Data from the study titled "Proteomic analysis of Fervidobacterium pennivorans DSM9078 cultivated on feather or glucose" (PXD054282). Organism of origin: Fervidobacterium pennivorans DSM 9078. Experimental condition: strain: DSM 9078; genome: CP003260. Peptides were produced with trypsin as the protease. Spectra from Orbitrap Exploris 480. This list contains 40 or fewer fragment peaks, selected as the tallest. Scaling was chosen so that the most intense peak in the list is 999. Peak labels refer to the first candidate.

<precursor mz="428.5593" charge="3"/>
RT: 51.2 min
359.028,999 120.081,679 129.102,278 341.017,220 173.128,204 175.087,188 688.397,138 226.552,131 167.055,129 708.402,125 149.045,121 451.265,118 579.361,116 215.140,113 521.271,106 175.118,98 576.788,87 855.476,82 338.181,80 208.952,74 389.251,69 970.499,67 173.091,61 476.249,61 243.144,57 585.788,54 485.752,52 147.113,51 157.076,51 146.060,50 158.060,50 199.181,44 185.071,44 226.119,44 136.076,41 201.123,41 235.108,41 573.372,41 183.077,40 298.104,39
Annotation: {"immonium F": 120.081, "immonium Y": 136.076, "y1": 175.118, "a2": 215.140, "y2": 338.181, "y3": 451.265, "y7(2+)": 485.752, "y8(2+)": 521.271, "y9-18(2+)": 576.788, "y4": 579.361, "y9(2+)": 585.788, "y5": 708.402, "y6": 855.476, "y7": 970.499}
Proposed peptides:
1) IEADFEKIYR: 0.99
PTMs: none | Chemical formula: C59H90N14O18 | Mass error: +0.2 ppm | Bonds covered: 9 of 9 | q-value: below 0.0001 | From protein: Proline--tRNA ligase (proS, H9UAR4) | Order not shown by the fragments: none